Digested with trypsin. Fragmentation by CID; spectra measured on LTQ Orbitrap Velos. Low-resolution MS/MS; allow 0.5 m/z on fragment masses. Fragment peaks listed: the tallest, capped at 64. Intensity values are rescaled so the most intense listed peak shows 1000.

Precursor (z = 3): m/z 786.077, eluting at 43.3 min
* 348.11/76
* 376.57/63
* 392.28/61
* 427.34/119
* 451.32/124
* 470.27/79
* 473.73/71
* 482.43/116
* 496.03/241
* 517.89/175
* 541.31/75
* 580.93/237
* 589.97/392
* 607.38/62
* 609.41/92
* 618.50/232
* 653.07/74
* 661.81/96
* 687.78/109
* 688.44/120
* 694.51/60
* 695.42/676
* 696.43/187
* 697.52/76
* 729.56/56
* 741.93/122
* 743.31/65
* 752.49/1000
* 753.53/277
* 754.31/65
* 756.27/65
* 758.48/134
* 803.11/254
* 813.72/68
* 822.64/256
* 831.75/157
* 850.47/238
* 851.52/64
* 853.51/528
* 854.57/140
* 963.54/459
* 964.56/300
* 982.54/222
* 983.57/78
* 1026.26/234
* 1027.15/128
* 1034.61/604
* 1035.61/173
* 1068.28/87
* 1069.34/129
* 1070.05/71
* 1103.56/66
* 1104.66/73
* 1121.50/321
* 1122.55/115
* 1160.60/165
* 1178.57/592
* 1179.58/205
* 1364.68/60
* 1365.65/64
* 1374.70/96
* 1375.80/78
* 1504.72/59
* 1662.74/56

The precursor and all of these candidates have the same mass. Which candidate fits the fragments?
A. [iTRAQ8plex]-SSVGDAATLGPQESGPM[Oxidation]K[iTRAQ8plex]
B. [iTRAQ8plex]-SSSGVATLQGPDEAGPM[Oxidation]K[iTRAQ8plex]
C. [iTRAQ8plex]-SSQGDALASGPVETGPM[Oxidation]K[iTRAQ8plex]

[iTRAQ8plex]-SSQGDALASGPVETGPM[Oxidation]K[iTRAQ8plex], option C.

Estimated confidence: confident
Annotated peaks: 392.28 b1; 427.34 y5++; 451.32 y1; 482.43 b7++; 517.89 b8++; 541.31 y7++; 580.93 b10-H2O++; 589.97 b10++; 607.38 b3; 609.41 y9-H2O++; 618.50 y9++; 653.07 y10-H2O++; 661.81 y10++; 687.78 b12++; 695.42 y3; 696.43 y3 M+1; 743.31 b13-H2O++; 752.49 y4; 753.53 y4 M+1; 803.11 b14++; 822.64 b15-H2O++; 831.75 b15++; 850.47 b6; 851.52 b6 M+1; 853.51 y5; 854.57 y5 M+1; 963.54 b7; 982.54 y6; 983.57 y6 M+1; 1034.61 b8; 1035.61 b8 M+1; 1103.56 b9-H2O; 1104.66 b9-NH3; 1121.50 b9; 1122.55 b9 M+1; 1160.60 b10-H2O or y8-H2O; 1178.57 y8 or b10; 1374.70 b12; 1375.80 b12 M+1